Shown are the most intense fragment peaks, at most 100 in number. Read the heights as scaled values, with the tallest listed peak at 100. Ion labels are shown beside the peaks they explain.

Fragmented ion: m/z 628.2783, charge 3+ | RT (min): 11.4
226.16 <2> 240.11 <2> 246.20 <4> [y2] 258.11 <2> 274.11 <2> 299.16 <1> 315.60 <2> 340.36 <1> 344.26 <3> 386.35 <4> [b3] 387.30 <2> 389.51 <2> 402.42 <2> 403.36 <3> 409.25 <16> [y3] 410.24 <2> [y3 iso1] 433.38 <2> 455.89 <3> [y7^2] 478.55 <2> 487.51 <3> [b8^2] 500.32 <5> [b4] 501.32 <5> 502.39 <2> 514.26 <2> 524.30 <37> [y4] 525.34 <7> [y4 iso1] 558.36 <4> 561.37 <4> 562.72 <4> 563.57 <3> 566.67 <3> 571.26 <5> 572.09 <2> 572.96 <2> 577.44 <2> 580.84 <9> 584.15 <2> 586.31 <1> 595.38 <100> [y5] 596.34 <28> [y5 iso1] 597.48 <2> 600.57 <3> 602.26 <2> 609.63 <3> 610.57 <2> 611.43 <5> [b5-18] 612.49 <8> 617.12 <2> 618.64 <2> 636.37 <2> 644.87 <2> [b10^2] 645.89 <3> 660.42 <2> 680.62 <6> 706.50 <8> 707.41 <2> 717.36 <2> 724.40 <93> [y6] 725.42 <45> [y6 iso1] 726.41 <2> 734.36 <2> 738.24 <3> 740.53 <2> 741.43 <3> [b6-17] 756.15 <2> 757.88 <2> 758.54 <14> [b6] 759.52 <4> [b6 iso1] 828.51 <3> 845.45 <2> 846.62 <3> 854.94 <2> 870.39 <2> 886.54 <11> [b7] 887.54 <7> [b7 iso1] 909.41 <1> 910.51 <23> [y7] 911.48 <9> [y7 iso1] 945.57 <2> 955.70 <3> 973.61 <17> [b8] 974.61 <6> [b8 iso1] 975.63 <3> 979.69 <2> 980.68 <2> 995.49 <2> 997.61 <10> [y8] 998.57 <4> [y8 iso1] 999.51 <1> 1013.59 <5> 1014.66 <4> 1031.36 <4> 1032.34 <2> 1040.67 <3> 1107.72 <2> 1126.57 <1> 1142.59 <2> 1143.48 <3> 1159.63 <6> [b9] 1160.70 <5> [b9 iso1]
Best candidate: KQENEEQSWEADYAR (99%)
Modifications: none
Elemental formula: C79H115N23O31
Theoretical neutral mass: 1881.8129 Da
Explained intensity: 71%
Backbone bonds with an ion: 10 of 14
Taxon: Rattus norvegicus
Observed mass: 1881.813 Da

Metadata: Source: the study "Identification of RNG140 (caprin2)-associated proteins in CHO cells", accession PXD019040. Source organism: Rattus norvegicus. Sample details: strain: CHO; material: cells; genotype: stable expression of RNG140-GFP; treatment: anti-GFP immunoprecipitation; extract: immunoprecipitate, in-gel trypsin digest. Cleaved with trypsin. The data come from LTQ Orbitrap Elite. Expect fragment mass errors of up to 0.5 m/z.